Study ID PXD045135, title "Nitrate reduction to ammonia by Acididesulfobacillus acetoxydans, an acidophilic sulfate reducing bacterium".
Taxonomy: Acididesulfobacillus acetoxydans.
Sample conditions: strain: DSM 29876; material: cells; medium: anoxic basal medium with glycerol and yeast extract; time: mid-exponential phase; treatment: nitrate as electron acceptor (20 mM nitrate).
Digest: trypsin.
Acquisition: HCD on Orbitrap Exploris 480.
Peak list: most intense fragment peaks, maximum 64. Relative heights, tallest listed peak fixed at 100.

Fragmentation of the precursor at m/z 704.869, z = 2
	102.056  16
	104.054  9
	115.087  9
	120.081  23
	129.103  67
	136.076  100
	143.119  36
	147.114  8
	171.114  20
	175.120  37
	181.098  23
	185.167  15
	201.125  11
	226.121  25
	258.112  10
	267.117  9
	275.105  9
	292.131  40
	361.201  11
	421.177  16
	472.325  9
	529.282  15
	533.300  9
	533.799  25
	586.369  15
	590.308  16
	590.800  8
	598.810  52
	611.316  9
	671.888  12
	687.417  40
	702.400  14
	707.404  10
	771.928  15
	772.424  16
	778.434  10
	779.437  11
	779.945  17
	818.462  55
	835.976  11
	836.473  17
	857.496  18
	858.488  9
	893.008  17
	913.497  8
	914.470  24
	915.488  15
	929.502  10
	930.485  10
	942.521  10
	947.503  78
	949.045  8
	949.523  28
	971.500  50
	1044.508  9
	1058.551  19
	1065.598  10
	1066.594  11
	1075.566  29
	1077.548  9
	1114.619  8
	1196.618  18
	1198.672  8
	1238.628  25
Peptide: AVYQEMTNALLR (confidence 0.99)
Calculated monoisotopic mass: 1407.7180 Da | Intensity explained: 41% | Source protein: Alkaline-phosphatase-like, core domain protein (DEACI_0610, A0A8S0WLE2) | Protein positions: 161-172 | Precursor neutral mass: 1407.723 Da
Peaks accounted for:
102.06,immonium E
104.05,immonium M
136.08,immonium Y
143.12,a2
171.11,b2
175.12,y1
421.18,int(YQE)
472.33,y4
529.28,y9-H2O²⁺
586.37,y5
687.42,y6
818.46,y7
929.50,y8-H2O
930.49,y8-NH3
947.50,y8
1058.55,y9-NH3
1075.57,y9
1238.63,y10